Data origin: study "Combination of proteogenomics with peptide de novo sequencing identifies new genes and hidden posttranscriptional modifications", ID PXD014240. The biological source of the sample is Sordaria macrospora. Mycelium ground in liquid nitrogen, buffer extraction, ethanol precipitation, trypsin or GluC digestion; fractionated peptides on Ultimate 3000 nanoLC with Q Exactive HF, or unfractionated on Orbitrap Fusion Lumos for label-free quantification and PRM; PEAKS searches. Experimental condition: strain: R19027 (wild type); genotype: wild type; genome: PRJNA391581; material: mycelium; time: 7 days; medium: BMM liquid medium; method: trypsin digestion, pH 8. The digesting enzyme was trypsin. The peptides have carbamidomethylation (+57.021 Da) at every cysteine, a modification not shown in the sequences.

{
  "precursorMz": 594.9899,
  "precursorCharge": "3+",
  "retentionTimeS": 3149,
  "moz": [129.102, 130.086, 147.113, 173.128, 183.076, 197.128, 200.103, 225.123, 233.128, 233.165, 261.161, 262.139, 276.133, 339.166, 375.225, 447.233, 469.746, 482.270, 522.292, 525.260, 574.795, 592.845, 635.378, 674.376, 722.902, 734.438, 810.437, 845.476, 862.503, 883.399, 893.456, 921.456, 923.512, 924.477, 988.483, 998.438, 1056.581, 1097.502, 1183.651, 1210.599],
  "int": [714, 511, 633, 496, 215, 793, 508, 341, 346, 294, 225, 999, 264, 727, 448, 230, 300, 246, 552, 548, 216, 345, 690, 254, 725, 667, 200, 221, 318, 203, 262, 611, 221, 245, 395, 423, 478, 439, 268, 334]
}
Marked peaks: y1+ 147.11; y2+ 262.14; y3+ 375.23; y4+ 522.29; y5+ 635.38; y6+ 734.44; y7+ 862.50; y9+ 1056.58; y10++ 592.85; y11++ 674.38; y12++ 722.90; y12+++ 482.27; b2+ 225.12; b3+ 339.17; b8+ 921.46; b9++ 525.26; b10++ 574.80; y1-H2O+ 129.10; y1-NH3+ 130.09; y7-NH3+ 845.48; a2+ 197.13; a8+ 893.46; int(LF-CO) 233.17; int(LF) 261.16
Possible identities: {"(pyro)-QLNPYKGHQVLFIDK": 0.99}
Modified residues: cyclisation to pyroglutamate on the N-terminus
Precursor mass error: +0.8 ppm
Matched intensity: 70%
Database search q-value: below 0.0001
Protein match: histidine kinase (SMACR_00616, A0A8S8ZHC5)
Order not shown by the fragments: Q1-L2, G7-H8